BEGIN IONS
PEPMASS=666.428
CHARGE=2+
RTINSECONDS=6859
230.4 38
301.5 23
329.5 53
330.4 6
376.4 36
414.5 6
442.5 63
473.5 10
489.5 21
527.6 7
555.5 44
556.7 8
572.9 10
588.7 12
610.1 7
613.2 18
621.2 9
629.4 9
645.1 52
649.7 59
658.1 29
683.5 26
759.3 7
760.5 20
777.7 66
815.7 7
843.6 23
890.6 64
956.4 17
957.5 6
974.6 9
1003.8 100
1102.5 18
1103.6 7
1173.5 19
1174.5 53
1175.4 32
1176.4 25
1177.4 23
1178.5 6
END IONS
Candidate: [TMT6plex]-VLLQC[Carbamidomethyl]LK[TMT6plex] 85%; else [TMT6plex]-VLIQC[Carbamidomethyl]LK[TMT6plex] 10%
Modified residues: a TMT 6/10/11-plex tag on the N-terminus, carbamidomethylation on C5 and a TMT 6/10/11-plex tag on K7
Theoretical neutral mass: 1330.8412 Da
Measured neutral mass: 1330.841 Da
Peak assignments (best match): {"301.5": "a1", "329.5": "b1", "376.4": "y1", "414.5": "a2", "442.5": "b2", "489.5": "y2", "527.6": "a3", "555.5": "b3", "556.7": "b3 13C", "649.7": "y3", "683.5": "b4", "760.5": "y4-NH3", "777.7": "y4", "815.7": "a5", "843.6": "b5", "890.6": "y5", "1003.8": "y6"}

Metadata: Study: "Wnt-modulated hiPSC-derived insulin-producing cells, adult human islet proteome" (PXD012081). Species of origin: Homo sapiens. Conditions of this sample: run type: fraction series; material: hiPSC-derived pancreatic endocrine cells and adult pancreatic islets (mixed in TMT pool); extract: basic pH reversed-phase peptide fraction. The digestion used trypsin. Spectra were acquired by CID fragmentation; the instrument was Orbitrap Fusion. Fragment tolerance: 0.5 m/z.